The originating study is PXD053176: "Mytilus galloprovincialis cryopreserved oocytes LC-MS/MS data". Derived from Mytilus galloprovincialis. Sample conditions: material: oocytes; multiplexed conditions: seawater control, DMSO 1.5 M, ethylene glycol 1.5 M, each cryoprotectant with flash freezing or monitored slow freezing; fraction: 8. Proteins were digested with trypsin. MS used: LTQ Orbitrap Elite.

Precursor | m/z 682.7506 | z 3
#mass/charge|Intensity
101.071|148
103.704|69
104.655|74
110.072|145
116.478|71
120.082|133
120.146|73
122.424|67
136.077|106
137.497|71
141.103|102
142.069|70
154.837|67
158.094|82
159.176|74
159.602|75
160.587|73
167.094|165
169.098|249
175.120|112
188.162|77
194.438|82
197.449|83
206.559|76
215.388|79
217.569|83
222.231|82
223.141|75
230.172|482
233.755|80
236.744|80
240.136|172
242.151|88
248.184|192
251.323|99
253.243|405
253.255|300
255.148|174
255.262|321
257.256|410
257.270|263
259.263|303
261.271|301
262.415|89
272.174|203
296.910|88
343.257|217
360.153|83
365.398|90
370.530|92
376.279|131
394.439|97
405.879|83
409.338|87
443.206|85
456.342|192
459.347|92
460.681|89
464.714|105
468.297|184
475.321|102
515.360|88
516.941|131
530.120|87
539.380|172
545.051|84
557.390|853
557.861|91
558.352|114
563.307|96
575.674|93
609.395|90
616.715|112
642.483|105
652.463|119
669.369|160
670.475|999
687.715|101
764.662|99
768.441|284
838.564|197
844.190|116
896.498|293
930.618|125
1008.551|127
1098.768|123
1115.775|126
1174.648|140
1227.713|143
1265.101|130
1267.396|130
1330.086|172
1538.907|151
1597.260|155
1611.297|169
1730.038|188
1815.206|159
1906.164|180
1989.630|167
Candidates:
- (+229.16)-IITIPAALQQVSNPVPR	near certain, 99%
Elemental formula: C90[13C]4H161N24[15N]O25 | Precursor error: +4.9 ppm | Matched intensity: 34% | Cleavages seen: 11 of 16 | Neutral mass: 2045.230 Da | Order not fixed by the main ion series: P5-A6, A7-Q9, S12-N13, P14-V15
Annotated peaks: 101.07 imm(Q), 158.09 y1-NH3+, 175.12 y1+, 230.17 intact tag, 240.14 internal PAA, 255.15 y2-NH3+, 272.17 y2+, 343.26 b1+, 456.34 b2+, 468.30 y4+, 539.38 b3-H2O+, 557.39 b3+, 642.48 a4+, 652.46 b4-H2O+, 669.37 y6+, 670.48 b4+, 768.44 y7+, 838.56 b6+, 896.50 y8+